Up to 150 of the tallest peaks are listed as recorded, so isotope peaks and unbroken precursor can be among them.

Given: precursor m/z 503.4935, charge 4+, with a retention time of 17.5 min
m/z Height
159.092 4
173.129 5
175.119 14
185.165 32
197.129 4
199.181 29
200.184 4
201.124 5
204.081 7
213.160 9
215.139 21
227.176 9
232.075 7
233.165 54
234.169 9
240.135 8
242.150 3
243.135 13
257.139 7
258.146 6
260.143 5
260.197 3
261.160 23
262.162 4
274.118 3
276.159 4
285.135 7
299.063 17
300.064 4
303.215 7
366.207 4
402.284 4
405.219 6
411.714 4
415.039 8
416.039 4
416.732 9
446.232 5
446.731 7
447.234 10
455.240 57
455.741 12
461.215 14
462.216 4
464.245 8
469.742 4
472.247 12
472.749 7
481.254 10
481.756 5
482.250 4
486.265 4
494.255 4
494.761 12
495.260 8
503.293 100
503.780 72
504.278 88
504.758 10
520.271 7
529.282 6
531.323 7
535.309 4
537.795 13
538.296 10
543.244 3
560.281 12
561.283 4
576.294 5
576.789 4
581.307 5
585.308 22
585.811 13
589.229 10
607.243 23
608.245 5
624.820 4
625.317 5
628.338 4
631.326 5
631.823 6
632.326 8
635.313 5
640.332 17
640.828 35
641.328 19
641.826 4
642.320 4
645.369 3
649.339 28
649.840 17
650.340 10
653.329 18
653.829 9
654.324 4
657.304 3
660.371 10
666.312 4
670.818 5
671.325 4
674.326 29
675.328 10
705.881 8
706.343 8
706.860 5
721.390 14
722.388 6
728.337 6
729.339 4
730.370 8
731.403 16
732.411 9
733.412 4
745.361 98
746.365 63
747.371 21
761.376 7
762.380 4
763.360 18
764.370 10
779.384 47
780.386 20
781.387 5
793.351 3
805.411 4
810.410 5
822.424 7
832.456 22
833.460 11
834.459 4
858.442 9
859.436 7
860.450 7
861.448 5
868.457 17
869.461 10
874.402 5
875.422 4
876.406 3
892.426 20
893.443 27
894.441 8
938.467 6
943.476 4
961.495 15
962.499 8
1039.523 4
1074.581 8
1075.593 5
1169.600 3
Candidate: KM[+15.9949]EDSVGC[+71.0371]LETAEEVKR (high)
Molecular formula: C81H139N23O32S2
Calculated mass: 2009.9398 Da
Error: +2.5 ppm
Bond coverage: 12 of 16
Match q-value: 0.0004
Protein match: Myosin-9 (MYH9, P35579)
Protein positions: 1372-1388
Measured neutral mass: 2009.945 Da
Stretches of unproven order: K1-S5
Annotation: 607.243 b5 | 832.456 y7 | 653.329 y11++ | 731.403 y6 | 961.495 y8 | 175.119 y1 | 537.795 y9++ | 472.247 y8-H2O++ | 833.460 y7 13C | 538.296 y9++ 13C | 589.229 b5-H2O | 481.254 y8++ | 660.371 y5 | 732.411 y6 13C | 653.829 y11++ 13C | 416.732 y7++ | 962.499 y8 13C | 1074.581 y9 | 303.215 y2 | 531.323 y4 | 472.749 y8-H2O++ 13C | 529.282 y9-NH3++ | 625.317 y10++ 13C | 481.756 y8++ 13C | 608.245 b5 13C | 1075.593 y9 13C | 366.207 y6++ | 943.476 y8-H2O | 834.459 y7 13C2 | 402.284 y3 | 624.820 y10++ | 733.412 y6 13C2 | 543.244 b5-CH4SO

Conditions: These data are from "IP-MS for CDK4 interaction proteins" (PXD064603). organism=Homo sapiens. Sample conditions: strain: HEK-293T; material: cells; genotype: Flag empty vector; treatment: anti-Flag immunoprecipitation; time: 48 h after transfection; extract: Flag M2-agarose pull-down, SDS-PAGE. Protease: trypsin. For these measurements the instrument was Orbitrap Fusion Lumos and fragmentation was done by HCD.